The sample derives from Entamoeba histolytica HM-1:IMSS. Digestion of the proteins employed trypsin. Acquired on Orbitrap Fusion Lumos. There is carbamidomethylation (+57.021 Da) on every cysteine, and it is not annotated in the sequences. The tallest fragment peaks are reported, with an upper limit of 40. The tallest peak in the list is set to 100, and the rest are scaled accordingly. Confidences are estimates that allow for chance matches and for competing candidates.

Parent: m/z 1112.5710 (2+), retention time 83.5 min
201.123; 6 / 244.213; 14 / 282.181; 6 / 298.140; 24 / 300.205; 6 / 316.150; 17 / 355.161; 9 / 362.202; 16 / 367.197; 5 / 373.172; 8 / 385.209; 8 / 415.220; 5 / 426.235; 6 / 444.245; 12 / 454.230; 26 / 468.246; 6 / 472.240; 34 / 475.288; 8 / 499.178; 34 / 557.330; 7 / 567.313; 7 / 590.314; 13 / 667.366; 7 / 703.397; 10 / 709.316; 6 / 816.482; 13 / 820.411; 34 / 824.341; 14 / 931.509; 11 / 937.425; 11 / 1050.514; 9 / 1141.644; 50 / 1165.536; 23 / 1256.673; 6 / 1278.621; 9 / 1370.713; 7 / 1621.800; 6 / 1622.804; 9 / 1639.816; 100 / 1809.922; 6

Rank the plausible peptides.
DSIVGIPGDNDPIDIIDISQK
Conf.: very high

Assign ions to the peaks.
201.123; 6 internal-SI / 244.213; 14 ? / 282.181; 6 ? / 298.140; 24 b3-H2O / 300.205; 6 ? / 316.150; 17 b3 / 355.161; 9 ? / 362.202; 16 y3 / 367.197; 5 ? / 373.172; 8 ? / 385.209; 8 ? / 415.220; 5 b4 / 426.235; 6 ? / 444.245; 12 a5 / 454.230; 26 b5-H2O / 468.246; 6 ? / 472.240; 34 b5 / 475.288; 8 y4 / 499.178; 34 internal-PGDND / 557.330; 7 ? / 567.313; 7 b6-H2O / 590.314; 13 y5 / 667.366; 7 internal-PIDIID / 703.397; 10 y6 / 709.316; 6 ? / 816.482; 13 y7 / 820.411; 34 y15++ / 824.341; 14 ? / 931.509; 11 y8 / 937.425; 11 ? / 1050.514; 9 ? / 1141.644; 50 y10 / 1165.536; 23 ? / 1256.673; 6 y11 / 1278.621; 9 ? / 1370.713; 7 y12 / 1621.800; 6 y15-H2O / 1622.804; 9 y15-NH3 / 1639.816; 100 y15 / 1809.922; 6 y17

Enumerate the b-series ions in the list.
b3, b4 and b5.

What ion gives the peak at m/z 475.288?
Identity of m/z 475.288: y4 - the last 4 residues (ISQK), charge 1+.

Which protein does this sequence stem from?
inorganic diphosphatase (EHI_124880, C4M982), residues 113 to 133.

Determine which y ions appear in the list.
y3, y4, y5, y6, y7, y8, y10, y11, y12, y15 and y17.